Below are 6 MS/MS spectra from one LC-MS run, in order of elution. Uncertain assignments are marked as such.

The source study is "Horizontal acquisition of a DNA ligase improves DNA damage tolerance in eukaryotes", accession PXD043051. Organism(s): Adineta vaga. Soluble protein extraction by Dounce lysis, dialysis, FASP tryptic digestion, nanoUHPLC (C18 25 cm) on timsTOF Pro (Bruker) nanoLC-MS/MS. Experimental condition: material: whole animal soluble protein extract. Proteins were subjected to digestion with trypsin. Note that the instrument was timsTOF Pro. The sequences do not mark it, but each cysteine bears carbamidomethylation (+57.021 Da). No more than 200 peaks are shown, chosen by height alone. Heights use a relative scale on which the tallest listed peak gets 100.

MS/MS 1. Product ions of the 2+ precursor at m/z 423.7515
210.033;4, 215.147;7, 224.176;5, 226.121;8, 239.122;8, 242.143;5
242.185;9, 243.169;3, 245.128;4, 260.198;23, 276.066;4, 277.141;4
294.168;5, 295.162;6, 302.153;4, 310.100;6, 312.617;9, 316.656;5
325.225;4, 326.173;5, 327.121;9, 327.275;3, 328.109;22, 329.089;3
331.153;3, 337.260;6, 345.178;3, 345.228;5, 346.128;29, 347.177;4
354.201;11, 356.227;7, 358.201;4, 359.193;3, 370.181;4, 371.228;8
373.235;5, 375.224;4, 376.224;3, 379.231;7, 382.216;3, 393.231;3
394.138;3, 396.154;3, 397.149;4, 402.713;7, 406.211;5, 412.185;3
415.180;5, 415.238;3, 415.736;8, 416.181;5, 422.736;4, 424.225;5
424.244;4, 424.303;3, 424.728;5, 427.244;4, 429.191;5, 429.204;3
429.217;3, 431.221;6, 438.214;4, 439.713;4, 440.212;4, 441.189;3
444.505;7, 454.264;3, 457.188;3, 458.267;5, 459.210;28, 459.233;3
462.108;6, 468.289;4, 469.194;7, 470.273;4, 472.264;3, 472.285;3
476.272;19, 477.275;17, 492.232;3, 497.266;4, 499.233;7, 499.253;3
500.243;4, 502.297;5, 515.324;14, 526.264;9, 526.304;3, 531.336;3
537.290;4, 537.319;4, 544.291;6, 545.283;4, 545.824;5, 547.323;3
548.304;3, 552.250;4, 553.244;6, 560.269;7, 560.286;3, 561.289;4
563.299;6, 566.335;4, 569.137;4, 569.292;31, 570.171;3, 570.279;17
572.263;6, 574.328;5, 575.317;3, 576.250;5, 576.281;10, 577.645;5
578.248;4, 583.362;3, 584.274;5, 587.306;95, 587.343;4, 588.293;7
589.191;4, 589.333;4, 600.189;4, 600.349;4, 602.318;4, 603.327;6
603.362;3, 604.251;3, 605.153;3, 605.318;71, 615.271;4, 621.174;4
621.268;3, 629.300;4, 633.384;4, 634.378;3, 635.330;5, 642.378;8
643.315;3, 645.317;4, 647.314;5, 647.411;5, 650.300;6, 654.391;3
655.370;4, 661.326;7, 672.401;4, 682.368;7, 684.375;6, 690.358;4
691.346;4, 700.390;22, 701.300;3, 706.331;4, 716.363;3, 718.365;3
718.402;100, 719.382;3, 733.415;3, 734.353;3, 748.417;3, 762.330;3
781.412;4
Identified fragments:
mz,ion
260.198,y2 +LK
375.224,y3 +D
476.272,y4 +T
605.318,y5 +E
718.402,y6 +L
242.185,b2 +KL
371.228,b3 +E
472.285,b4 +T
587.306,b5 +D
700.390,b6 +L
243.169,y2-NH3
358.201,y3-NH3
458.267,y4-H2O
588.293,y5-NH3
224.176,b2-H2O
354.201,b3-NH3
454.264,b4-H2O
569.292,b5-H2O
570.279,b5-NH3
682.368,b6-H2O
415.238,precursor-NH3++
346.128,internal ETD
459.210,internal LETD
What it could be:
* KLETDLK (0.45)
* KIETDLK (0.45)
These differ only by I and L, which have the same mass.

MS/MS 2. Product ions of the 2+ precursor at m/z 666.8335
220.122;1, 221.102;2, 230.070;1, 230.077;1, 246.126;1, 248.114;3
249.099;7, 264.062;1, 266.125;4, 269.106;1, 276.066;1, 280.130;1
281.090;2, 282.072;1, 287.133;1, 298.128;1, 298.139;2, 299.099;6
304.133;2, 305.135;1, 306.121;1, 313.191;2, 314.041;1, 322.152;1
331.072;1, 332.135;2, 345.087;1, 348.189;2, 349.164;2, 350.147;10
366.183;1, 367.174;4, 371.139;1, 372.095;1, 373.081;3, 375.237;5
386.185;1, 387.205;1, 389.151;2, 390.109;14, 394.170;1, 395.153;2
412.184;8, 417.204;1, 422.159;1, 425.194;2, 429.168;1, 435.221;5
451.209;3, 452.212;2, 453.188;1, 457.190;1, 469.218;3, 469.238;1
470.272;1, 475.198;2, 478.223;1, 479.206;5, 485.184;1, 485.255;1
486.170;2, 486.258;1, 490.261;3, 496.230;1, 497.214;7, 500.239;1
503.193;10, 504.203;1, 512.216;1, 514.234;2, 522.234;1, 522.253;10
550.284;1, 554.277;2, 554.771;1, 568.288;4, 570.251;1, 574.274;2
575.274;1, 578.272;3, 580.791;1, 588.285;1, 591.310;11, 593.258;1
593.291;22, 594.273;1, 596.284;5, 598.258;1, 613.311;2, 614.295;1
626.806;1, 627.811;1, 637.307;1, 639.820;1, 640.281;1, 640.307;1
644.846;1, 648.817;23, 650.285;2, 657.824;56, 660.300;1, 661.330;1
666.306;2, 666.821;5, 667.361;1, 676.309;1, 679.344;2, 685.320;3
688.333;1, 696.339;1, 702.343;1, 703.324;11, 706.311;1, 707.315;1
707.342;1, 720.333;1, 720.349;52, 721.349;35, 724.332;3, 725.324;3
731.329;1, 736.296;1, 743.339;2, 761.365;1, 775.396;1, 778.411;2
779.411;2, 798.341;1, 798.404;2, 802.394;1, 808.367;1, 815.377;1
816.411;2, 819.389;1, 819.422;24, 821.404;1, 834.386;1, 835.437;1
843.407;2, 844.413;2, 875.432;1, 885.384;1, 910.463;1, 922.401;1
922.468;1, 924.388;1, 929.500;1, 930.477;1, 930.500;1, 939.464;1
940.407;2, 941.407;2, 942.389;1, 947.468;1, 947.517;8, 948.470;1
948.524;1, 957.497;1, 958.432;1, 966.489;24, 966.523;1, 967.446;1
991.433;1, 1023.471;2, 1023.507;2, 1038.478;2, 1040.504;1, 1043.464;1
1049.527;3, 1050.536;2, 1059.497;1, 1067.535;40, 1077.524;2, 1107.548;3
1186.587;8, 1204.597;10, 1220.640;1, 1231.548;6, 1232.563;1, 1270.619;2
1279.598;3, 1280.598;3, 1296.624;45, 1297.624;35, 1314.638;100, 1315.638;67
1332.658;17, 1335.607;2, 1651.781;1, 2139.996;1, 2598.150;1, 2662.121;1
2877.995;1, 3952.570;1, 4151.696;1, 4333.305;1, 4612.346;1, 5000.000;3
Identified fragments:
mz,ion
375.237,y3 +TVR
490.261,y4 +D
591.310,y5 +T
720.349,y6 +E
819.422,y7 +V
966.489,y8 +F
1067.535,y9 +T
1204.597,y10 +H
266.125,b2 +QH
367.174,b3 +T
613.311,b5 +FV
843.407,b7 +ET
958.432,b8 +D
702.343,y6-H2O
703.324,y6-NH3
802.394,y7-NH3
1049.527,y9-H2O
1186.587,y10-H2O
248.114,b2-H2O
249.099,b2-NH3
349.164,b3-H2O
350.147,b3-NH3
496.230,b4-H2O
497.214,b4-NH3
596.284,b5-NH3
725.324,b6-NH3
940.407,b8-H2O
657.824,precursor-H2O++
1332.658,precursor
386.185,internal HTF
485.255,internal HTFV
486.258,internal HTFV M+1
721.349,y6 M+1
844.413,b7 M+1
941.407,b8-H2O M+1
1050.536,y9-H2O M+1
What it could be:
* QHTFVETDTVR (0.99)
Molecular formula: C57H89N17O20; Matched intensity: 40%; Backbone bonds with an ion: 8 of 10

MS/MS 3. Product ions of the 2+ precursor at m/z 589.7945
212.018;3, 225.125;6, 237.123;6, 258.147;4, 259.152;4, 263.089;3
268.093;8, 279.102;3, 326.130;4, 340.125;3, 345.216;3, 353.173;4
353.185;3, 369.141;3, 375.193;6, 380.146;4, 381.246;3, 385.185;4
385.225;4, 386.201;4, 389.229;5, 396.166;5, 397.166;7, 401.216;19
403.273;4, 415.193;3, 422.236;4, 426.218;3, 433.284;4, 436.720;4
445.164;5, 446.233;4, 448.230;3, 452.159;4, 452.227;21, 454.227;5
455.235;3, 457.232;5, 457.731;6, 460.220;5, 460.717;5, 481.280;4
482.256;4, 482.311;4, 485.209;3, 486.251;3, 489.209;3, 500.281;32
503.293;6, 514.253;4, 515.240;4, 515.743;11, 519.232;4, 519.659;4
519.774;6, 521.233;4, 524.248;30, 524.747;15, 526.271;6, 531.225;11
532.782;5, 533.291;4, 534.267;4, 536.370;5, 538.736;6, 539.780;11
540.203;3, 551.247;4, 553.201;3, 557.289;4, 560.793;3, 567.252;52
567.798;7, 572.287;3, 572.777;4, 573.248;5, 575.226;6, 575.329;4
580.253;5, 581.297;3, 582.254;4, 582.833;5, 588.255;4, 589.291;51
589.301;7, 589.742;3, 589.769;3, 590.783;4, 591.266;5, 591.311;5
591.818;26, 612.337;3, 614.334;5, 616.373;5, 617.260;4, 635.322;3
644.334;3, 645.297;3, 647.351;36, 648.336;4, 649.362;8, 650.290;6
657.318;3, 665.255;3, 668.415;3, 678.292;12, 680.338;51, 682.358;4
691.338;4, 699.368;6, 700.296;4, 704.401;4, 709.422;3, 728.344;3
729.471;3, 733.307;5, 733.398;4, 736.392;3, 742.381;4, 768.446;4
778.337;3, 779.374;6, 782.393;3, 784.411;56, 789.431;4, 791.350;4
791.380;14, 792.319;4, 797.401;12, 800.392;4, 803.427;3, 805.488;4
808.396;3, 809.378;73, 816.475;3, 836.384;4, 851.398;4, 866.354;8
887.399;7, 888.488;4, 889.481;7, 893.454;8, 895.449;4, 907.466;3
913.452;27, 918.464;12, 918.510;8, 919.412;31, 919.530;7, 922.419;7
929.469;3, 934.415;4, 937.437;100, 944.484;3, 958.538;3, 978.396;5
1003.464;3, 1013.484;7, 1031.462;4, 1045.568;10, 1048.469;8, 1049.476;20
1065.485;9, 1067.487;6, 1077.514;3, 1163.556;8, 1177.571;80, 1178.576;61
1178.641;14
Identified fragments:
mz,ion
452.227,y3 +NYR
567.252,y4 +D
680.338,y5 +I
809.378,y6 +E
937.437,y7 +Q
1065.485,y8 +Q
612.337,b5
791.380,y6-H2O
460.220,y7-H2O++
1048.469,y8-NH3
524.248,y8-H2O++
225.125,b2-NH3
353.185,b3-NH3
1178.576,precursor
460.717,y7-H2O++ M+1
524.747,y8-H2O++ M+1
What it could be:
* IQQEIDNYR (0.95)
Molecular formula: C50H79N15O18; Matched intensity: 30%; Backbone bonds with an ion: 6 of 8

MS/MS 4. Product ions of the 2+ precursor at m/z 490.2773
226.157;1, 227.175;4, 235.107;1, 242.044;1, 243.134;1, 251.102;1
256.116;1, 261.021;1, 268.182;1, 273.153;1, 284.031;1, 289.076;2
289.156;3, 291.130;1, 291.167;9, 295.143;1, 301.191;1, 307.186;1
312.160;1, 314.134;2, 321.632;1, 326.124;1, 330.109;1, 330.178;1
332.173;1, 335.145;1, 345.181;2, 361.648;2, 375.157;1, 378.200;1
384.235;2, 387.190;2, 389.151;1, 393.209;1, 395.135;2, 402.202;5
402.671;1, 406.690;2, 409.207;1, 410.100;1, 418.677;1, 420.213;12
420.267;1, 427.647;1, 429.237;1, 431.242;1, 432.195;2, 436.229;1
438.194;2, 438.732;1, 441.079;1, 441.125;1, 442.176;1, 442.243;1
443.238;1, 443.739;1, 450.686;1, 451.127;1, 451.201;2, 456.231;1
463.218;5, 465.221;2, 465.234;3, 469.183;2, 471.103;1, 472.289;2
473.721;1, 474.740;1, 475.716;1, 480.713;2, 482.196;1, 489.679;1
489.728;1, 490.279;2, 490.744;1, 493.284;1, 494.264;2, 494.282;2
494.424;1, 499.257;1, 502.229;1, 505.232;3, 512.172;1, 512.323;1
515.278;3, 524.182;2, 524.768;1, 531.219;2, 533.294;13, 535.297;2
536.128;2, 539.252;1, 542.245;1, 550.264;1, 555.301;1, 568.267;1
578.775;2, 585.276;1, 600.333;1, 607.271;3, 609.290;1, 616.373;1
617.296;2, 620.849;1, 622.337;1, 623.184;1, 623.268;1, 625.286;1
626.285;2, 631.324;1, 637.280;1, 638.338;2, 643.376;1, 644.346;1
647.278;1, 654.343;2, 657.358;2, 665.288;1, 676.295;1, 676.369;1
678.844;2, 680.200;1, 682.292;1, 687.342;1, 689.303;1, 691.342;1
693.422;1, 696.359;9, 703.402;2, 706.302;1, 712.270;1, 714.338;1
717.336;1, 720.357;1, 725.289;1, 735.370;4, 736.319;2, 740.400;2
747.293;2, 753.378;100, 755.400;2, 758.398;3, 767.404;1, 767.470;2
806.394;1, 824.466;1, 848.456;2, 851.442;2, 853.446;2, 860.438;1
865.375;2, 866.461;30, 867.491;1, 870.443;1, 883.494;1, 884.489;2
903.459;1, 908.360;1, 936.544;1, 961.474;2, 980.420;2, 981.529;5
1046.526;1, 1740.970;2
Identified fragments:
mz,ion
291.167,y3 +SGK
420.213,y4 +E
533.294,y5 +I
696.359,y6 +Y
753.378,y7 +G
866.461,y8 +L
227.175,b2 +IL
273.153,y3-H2O
402.202,y4-H2O
515.278,y5-H2O
735.370,y7-H2O
848.456,y8-H2O
490.279,precursor++
243.134,internal IE
387.190,internal IESG
463.218,internal GYIE
What it could be:
* ILGYIESGK (0.98)
Molecular formula: C45H74N10O14; Matched intensity: 48%; Backbone bonds with an ion: 6 of 8

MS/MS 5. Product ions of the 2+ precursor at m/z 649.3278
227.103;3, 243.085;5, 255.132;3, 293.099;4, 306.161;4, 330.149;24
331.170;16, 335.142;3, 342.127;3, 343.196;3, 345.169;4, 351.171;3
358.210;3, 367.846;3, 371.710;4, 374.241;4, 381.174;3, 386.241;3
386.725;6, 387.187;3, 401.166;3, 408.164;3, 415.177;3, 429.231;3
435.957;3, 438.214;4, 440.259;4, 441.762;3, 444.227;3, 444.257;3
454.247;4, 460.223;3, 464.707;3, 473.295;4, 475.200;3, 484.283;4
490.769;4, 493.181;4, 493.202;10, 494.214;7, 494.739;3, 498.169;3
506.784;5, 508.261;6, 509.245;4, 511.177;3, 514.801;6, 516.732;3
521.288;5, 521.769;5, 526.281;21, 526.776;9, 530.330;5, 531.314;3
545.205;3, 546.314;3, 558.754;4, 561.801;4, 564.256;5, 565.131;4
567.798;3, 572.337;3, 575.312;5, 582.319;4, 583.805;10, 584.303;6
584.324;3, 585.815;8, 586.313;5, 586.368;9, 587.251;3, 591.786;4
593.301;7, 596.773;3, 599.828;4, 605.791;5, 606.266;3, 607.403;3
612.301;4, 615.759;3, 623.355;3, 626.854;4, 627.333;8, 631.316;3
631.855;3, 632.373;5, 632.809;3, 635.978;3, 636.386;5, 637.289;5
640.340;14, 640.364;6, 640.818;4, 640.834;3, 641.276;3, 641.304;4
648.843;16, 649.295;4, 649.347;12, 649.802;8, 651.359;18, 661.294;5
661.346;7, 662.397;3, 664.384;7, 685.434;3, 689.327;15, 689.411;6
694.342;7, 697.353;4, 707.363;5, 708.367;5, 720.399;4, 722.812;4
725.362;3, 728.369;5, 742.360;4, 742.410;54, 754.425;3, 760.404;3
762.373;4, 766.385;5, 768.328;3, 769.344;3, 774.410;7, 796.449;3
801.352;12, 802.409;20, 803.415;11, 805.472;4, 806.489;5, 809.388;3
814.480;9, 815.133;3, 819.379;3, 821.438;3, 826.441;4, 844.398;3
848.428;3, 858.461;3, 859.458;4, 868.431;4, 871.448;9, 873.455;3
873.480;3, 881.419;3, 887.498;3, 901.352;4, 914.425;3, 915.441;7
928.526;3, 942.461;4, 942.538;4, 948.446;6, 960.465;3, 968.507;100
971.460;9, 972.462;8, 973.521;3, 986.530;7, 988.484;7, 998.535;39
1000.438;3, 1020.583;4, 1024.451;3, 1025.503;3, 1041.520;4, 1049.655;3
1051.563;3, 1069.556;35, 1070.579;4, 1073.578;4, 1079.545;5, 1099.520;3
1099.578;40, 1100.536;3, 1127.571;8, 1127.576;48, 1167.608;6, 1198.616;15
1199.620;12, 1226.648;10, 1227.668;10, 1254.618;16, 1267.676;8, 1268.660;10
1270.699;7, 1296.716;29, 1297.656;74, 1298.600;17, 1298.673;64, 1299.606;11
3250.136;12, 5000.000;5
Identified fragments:
mz,ion
530.330,y4
742.410,y6 +PD
371.710,y6++
871.448,y7 +E
968.507,y8 +P
1069.556,y9 +T
583.805,y10++ +P
330.149,b3 +MPT
768.328,b7
526.281,y9-H2O++
640.818,precursor-NH3++
1297.656,precursor
584.303,y10++ M+1
What it could be:
* MPTPEPDILER (0.95)
Molecular formula: C56H92N14O19S; Matched intensity: 23%; Backbone bonds with an ion: 6 of 10

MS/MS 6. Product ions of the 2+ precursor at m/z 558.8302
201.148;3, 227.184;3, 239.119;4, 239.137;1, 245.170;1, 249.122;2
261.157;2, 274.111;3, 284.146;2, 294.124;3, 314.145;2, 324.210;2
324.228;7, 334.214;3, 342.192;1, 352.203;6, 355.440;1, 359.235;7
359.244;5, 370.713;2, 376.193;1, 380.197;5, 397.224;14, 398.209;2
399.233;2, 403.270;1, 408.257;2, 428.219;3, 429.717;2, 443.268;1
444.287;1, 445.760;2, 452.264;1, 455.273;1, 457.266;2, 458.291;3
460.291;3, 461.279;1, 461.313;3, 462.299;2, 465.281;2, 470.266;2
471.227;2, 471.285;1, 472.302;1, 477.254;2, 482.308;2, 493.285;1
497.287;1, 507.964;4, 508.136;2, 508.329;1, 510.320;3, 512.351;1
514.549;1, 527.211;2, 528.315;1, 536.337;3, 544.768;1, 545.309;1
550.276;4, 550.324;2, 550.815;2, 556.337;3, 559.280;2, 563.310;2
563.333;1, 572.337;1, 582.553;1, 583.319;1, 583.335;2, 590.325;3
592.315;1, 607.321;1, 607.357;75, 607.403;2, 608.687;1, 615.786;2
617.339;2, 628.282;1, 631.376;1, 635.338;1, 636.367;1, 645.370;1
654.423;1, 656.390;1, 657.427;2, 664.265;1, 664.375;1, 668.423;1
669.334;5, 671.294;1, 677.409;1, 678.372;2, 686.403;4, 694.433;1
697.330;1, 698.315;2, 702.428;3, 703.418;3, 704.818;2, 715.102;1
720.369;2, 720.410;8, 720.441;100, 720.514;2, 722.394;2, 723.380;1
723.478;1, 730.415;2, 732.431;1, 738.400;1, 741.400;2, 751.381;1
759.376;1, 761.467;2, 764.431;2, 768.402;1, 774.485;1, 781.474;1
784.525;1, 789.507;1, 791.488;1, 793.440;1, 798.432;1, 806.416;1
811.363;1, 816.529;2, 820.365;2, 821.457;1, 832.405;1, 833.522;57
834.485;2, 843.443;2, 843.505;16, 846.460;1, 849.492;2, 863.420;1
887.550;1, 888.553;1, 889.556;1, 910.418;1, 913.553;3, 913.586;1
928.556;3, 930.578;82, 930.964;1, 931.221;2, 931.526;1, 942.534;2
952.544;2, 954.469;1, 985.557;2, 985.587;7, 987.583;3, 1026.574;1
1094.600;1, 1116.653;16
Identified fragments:
mz,ion
359.244,y3 +IAR
460.291,y4 +T
607.357,y5 +F
720.441,y6 +I
833.522,y7 +L
930.578,y8 +P
397.224,b3 +WPL
942.534,b8
443.268,y4-NH3
590.325,y5-NH3
702.428,y6-H2O
703.418,y6-NH3
408.257,y7-H2O++
913.553,y8-NH3
550.324,precursor-NH3++
1116.653,precursor
249.122,internal FT
324.228,internal PLI
What it could be:
* WPLIFTIAR (0.98)
Molecular formula: C56H85N13O11; Matched intensity: 58%; Backbone bonds with an ion: 7 of 8